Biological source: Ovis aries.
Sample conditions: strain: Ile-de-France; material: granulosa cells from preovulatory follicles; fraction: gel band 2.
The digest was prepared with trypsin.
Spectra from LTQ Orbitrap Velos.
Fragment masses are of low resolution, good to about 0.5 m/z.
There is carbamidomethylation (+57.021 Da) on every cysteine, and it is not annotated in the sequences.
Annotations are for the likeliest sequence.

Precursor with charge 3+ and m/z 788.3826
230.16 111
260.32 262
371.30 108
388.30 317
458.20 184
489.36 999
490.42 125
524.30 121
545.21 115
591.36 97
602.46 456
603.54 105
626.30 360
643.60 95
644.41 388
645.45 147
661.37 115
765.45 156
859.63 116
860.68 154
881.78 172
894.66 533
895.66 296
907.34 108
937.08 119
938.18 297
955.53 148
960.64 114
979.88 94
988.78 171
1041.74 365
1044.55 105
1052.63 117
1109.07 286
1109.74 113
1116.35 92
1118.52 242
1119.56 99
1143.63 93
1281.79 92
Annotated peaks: 489.36 y4+, 894.66 y7+, 602.46 y5+, 644.41 b6+, 1041.74 y8+, 626.30 b6-H2O+, 388.30 y3+, 938.18 b17++, 895.66 y7+ isotope, 1109.07 b20++, 260.32 y2+, 458.20 b4+, 881.78 b16++, 988.78 b18++, 765.45 y6+, 860.68 y15++, 645.45 b6+ isotope, 490.42 y4+ isotope, 524.30 b10++, 1052.63 b19++, 859.63 b8+, 545.21 b5+, 960.64 b9+, 230.16 b2+, 371.30 y3-NH3+, 603.54 y5+ isotope
Best hit: N(deam)NVESVSQTSSSTFEYITQLK (likely); NN(deam)VESVSQTSSSTFEYITQLK (unlikely)
These differ only in where the modification sits.
Precursor neutral mass: 2362.126 Da